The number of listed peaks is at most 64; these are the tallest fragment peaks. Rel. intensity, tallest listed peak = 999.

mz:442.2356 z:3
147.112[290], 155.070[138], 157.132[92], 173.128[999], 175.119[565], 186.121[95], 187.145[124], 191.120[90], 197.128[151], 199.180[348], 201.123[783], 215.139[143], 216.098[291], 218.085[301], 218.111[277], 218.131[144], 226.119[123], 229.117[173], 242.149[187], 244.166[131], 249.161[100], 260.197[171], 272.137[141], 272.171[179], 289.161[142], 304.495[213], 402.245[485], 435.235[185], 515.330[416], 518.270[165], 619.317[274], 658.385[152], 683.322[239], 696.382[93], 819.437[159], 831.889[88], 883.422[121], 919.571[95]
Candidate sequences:
#1 TVIQSLTM(+15.99)YPR - high
Elemental formula: C58H97N15O18S | Calculated mass: 1323.6857 Da | Share of listed intensity explained: 41% | Bond coverage: 6 of 10 | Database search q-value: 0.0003 | Protein's organism: Homo sapiens | Observed mass: 1323.685 Da
Matched peaks: a2 173.128, y1 175.119, b2 201.123, y2 272.171, y3 435.235, y4-64 518.270, y5-64 619.317, y5 683.322, y7-64 819.437, y7 883.422

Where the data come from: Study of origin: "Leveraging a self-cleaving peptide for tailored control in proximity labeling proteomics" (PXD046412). Species sampled: Homo sapiens. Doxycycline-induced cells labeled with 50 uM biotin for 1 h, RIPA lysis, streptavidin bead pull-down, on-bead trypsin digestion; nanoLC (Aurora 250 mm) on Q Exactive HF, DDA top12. Experimental condition: material: cells; extract: streptavidin pull-down of biotinylated proteins. Cleavage enzyme: trypsin. Acquisition was done on Q Exactive HF. Processing: isotope clusters collapsed and converted to charge 1; other peaks left as measured.